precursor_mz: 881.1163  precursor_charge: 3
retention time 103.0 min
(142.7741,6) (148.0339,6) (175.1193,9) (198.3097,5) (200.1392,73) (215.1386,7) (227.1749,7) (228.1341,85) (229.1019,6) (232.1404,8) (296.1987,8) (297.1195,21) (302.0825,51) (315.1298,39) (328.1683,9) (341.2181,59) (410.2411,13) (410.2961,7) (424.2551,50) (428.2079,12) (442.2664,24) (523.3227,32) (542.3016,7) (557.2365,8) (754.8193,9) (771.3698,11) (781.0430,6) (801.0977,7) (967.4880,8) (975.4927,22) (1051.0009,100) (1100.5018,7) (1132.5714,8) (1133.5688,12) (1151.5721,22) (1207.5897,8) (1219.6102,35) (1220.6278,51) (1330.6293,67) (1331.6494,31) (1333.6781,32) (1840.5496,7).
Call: NLITVPMVNDTLPHEVLGEYSGSR (fairly high, 90%)
Mods: none
Elemental formula: C115H185N31O38S
Error: +2.0 ppm
Share of listed intensity explained: 55%
Bond coverage: 7 of 23
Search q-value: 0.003
From protein: Small ribosomal subunit protein uS5 (rpsE, A0A3Q8CWZ7)
Position in protein: 70-93
Protein's organism: Liquorilactobacillus hordei
Order not fixed by the main ion series: N1-L2, P6-L12, P13-E15, V16-S23
Annotated peaks:
mz,ion
1051.00,y19++
228.13,b2
200.14,a2
1330.63,y12
341.22,b3
424.26,b4-H2O
523.32,b5-H2O
442.27,b4
175.12,y1
328.17,int VPM
967.49,y9
557.24,int PMVND
1207.59,y22++
227.17,int LI
215.14,int IT
229.10,int PM

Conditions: Experimental condition: organism: Liquorilactobacillus hordei; strain: TMW 1.1822; material: whole culture cells; treatment: none (single culture); time: 10 hour; medium: water kefir medium. The sample was digested using trypsin. Mass spectrometer Q Exactive HF, fragmentation HCD.